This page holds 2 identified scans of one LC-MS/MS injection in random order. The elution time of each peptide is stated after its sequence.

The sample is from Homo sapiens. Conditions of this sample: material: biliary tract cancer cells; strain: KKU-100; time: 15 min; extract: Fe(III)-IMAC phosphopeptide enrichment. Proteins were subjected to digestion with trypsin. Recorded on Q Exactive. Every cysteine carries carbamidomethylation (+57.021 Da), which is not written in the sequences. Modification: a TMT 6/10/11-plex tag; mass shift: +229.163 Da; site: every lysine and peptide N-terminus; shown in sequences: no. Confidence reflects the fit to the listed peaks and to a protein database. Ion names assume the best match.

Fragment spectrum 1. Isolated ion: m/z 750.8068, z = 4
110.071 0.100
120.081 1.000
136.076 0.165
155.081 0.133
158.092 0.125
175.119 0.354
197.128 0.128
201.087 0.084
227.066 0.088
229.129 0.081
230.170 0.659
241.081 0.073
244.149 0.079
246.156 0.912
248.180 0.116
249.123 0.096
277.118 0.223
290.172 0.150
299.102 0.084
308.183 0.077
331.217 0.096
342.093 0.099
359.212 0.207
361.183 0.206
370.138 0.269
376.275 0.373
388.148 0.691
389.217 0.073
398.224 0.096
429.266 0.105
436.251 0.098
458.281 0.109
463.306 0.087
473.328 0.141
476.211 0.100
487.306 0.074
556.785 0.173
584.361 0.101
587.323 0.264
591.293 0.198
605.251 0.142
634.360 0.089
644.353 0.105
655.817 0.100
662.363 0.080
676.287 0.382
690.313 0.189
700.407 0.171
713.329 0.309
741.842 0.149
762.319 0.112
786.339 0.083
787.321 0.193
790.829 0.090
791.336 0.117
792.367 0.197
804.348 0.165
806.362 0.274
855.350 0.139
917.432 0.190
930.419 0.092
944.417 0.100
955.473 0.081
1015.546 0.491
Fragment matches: 175.12 is y1+ +R; 246.16 is y2+ +A; 361.18 is y3+ +D; 476.21 is y4+ +D; 605.25 is y5+ +E; 676.29 is y6+ +A; 804.35 is y7+ +Q; 917.43 is y8+ +I; 690.31 is y12++; 429.27 is b3+ +GAA; 644.35 is b5+ +SQ; 436.25 is b7++ +AR; 158.09 is y1-NH3+; 229.13 is y2-NH3+; 786.34 is y7-H2O+; 787.32 is y7-NH3+; 556.79 is b10-H3PO4++; 762.32 is b13-H3PO4++; 790.83 is b14-H3PO4++; 855.35 is b15-H3PO4++; 201.09 is internal AE; 249.12 is internal EF-CO; 277.12 is internal EF; 120.08 is Imm-F; 230.17 is tag ion; 791.34 is b14-H3PO4++ isotope
Proposed peptide: GAASQARGS[Phospho]DS[Phospho]EDGEFEIQAEDDAR, probability 90% or GAAS[Phospho]QARGSDS[Phospho]EDGEFEIQAEDDAR, probability 10%
RT: 63.8 min

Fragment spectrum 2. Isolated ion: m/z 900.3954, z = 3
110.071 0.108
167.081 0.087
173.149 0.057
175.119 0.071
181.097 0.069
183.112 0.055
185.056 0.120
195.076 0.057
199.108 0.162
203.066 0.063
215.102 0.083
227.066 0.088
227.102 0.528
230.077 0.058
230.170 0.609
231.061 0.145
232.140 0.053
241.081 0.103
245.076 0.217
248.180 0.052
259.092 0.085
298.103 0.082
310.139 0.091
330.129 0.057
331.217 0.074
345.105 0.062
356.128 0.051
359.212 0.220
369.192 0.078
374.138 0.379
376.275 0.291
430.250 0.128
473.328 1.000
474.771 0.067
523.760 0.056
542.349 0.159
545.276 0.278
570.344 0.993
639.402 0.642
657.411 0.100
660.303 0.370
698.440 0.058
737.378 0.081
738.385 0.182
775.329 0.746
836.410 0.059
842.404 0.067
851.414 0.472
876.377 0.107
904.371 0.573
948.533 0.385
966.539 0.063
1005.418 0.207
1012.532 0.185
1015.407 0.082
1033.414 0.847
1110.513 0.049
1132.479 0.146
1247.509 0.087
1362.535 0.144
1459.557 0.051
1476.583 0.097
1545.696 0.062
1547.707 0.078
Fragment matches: 376.28 is y1+ +K; 473.33 is y2+ +P; 737.38 is y4+ +PS[Phospho]; 369.19 is y4++; 1110.51 is y7+ +PEM[Oxidation]; 359.21 is b1+ +E; 430.25 is b2+ +A; 545.28 is b3+ +D; 660.30 is b4+ +D; 775.33 is b5+ +D; 904.37 is b6+ +E; 1033.41 is b7+ +E; 1132.48 is b8+ +V; 1247.51 is b9+ +D; 1362.54 is b10+ +D; 1476.58 is b11+ +N; 542.35 is y3-H3PO4+; 639.40 is y4-H3PO4+; 1012.53 is y7-H3PO4+; 1015.41 is b7-H2O+; 1459.56 is b11-NH3+; 331.22 is a1+; 876.38 is a6+; 1005.42 is a7+; 199.11 is internal PE-CO; 203.07 is internal DD-CO; 215.10 is internal VD; 227.07 is internal DE-H2O; 227.10 is internal PE; 230.08 is internal DN; 231.06 is internal DD; 241.08 is internal EE-H2O; 245.08 is internal DE; 259.09 is internal EE; 330.13 is internal VDD; 345.11 is internal DDN; 356.13 is internal PEM[Oxidation]-H2O; 374.14 is internal PEM[Oxidation]; 230.17 is tag ion
Proposed peptide: EADDDEEVDDNIPEM[Oxidation]PS[Phospho]PK, probability 99%
RT: 61.8 min